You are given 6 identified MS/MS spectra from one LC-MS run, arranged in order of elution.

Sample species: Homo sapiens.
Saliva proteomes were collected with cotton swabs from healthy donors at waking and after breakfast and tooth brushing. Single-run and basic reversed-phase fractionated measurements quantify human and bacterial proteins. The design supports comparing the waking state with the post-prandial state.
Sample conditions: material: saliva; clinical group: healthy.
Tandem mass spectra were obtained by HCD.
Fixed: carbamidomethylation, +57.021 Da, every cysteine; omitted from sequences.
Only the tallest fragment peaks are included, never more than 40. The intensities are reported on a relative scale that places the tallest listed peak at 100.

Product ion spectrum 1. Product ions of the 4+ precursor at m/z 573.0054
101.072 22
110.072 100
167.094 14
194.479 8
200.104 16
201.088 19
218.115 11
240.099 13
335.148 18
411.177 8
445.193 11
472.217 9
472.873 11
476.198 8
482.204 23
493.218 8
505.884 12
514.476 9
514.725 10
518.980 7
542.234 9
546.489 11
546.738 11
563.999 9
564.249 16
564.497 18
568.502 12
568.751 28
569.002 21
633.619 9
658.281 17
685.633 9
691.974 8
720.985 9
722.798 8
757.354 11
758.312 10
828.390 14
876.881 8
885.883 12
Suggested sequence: QSGTHHTESSSHGQAVSSHEQA
Conf.: 0.90
Modifications: none; Order taken from the database: G3-G13, S17-E20, Q21-A22
Assignments: {"101.072": "a1", "110.072": "imm. H", "200.104": "y2-H2O", "201.088": "y2-NH3", "218.115": "y2", "445.193": "b13 3+", "482.204": "int. SHEQ", "493.218": "b5-H2O", "568.502": "p-H2O 4+", "568.751": "p-NH3 4+", "569.002": "p-NH3 4+ isotope", "658.281": "y6", "691.974": "y20 3+", "720.985": "y21 3+", "722.798": "b14-NH3 2+", "757.354": "y7", "758.312": "b15-NH3 2+", "828.390": "y8"}

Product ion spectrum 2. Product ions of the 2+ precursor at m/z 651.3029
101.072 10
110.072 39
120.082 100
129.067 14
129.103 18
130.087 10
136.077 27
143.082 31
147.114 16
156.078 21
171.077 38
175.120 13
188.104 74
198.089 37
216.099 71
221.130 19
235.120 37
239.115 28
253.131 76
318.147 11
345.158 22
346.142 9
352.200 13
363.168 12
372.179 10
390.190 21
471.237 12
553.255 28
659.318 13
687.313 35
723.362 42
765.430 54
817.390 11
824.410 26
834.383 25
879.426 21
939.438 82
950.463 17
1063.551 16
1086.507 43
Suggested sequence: NTFN[+0.9840]TAVYHPH
Conf.: 0.99
Modifications: deamidation on N4; Order taken from the database: N1-T2, A6-V7
Assignments: {"110.072": "imm. H", "120.082": "imm. F", "136.077": "imm. Y", "156.078": "y1", "188.104": "a2", "198.089": "b2-H2O", "216.099": "b2", "235.120": "y2-H2O", "253.131": "y2", "345.158": "b3-H2O", "346.142": "b3-NH3", "363.168": "b3", "372.179": "y3-H2O", "390.190": "y3", "471.237": "int. AVYH", "553.255": "y4", "723.362": "y6", "824.410": "y7", "939.438": "y8", "1086.507": "y9"}

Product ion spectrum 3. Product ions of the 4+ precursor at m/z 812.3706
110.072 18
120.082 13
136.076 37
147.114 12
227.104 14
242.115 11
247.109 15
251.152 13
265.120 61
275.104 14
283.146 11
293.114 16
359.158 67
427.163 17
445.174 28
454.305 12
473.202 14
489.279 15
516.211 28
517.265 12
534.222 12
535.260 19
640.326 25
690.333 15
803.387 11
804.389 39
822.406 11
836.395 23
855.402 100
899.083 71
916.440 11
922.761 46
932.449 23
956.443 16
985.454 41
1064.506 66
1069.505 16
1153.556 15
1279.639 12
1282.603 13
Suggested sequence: EYSTAMGAGGGHPEAFESSTPLHQAEDSQVR
Conf.: 0.90
Modifications: none; Order taken from the database: E1-Y2, A8-H12, P13-T20, P21-L22, A25-D27, S28-R31
Assignments: {"110.072": "imm. H", "120.082": "imm. F", "136.076": "imm. Y", "227.104": "int. PE", "251.152": "int. LH", "265.120": "a2", "275.104": "b2-H2O", "293.114": "b2", "489.279": "y4", "534.222": "b5-H2O", "535.260": "y9 2+", "640.326": "y11 2+", "804.389": "y7", "836.395": "y24 3+", "855.402": "y25 3+", "899.083": "y26 3+", "922.761": "y27 3+", "932.449": "y8", "956.443": "y28 3+", "985.454": "y29 3+", "1064.506": "y19 2+", "1069.505": "y9", "1279.639": "y11", "1282.603": "y25 2+"}

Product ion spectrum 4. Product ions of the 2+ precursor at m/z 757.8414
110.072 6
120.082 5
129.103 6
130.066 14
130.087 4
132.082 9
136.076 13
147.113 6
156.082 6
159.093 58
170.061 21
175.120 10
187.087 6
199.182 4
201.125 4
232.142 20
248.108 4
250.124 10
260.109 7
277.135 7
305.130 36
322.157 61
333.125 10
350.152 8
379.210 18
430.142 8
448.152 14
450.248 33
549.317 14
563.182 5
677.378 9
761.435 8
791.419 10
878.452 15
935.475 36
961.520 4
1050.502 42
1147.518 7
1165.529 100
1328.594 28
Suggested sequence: WYDN[+0.9840]GSNQVAFGR
Conf.: 0.99
Modifications: deamidation on N4; Order taken from the database: none
Assignments: {"120.082": "imm. F", "136.076": "imm. Y", "159.093": "imm. W", "175.120": "y1", "232.142": "y2", "322.157": "a2", "350.152": "b2", "379.210": "y3", "450.248": "y4", "549.317": "y5", "563.182": "b4-NH3", "677.378": "y6", "791.419": "y7", "878.452": "y8", "935.475": "y9", "1050.502": "y10", "1147.518": "y11-H2O", "1165.529": "y11", "1328.594": "y12"}

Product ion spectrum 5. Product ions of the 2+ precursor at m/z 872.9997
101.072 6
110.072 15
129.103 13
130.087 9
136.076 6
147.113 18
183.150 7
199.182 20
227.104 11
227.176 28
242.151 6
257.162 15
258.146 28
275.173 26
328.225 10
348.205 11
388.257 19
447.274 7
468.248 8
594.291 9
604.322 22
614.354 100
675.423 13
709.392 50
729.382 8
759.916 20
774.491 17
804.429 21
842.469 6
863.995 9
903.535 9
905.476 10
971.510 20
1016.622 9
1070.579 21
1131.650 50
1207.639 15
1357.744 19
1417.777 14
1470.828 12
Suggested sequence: LLTPLHVEIDPEIQK
Conf.: 0.99
Modifications: none; Order taken from the database: P4-L5, P11-E12
Assignments: {"101.072": "imm. Q", "110.072": "imm. H", "129.103": "y1-H2O", "130.087": "y1-NH3", "147.113": "y1", "199.182": "a2", "227.104": "int. PE", "227.176": "b2", "242.151": "int. IQ", "257.162": "y2-H2O", "258.146": "y2-NH3", "275.173": "y2", "328.225": "b3", "348.205": "int. PLH", "388.257": "y3", "447.274": "int. PLHV", "468.248": "int. PEIQ", "604.322": "y10 2+", "614.354": "y5", "675.423": "b6", "709.392": "y12 2+", "729.382": "y6", "759.916": "y13 2+", "774.491": "b7", "842.469": "y7", "863.995": "p-H2O 2+", "903.535": "b8", "971.510": "y8", "1016.622": "b9", "1070.579": "y9", "1131.650": "b10", "1207.639": "y10", "1357.744": "b12", "1417.777": "y12", "1470.828": "b13"}

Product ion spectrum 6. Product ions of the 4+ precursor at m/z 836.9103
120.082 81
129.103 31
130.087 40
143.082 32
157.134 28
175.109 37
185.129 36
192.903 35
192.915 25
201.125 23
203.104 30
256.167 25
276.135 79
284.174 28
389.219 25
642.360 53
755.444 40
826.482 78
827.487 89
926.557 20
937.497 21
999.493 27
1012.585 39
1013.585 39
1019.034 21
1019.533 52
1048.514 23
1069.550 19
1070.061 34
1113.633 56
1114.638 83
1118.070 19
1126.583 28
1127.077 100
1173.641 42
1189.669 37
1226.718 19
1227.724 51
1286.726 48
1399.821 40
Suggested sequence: [+43.0058]-GDSQHRAAINTYCSLAACVLTSVAISSALHK
Conf.: 0.90
Modifications: carbamylation on the N-terminus; Order taken from the database: G1-N10, T11-V19, S22-V23, S26-L29, H30-K31
Assignments: {"129.103": "y1-H2O", "130.087": "y1-NH3", "256.167": "int. AAI", "284.174": "y2", "642.360": "y6", "755.444": "y7", "826.482": "y8", "1012.585": "y10", "1013.585": "y10 isotope", "1113.633": "y11", "1118.070": "y21-NH3 2+", "1126.583": "y21 2+", "1226.718": "y12"}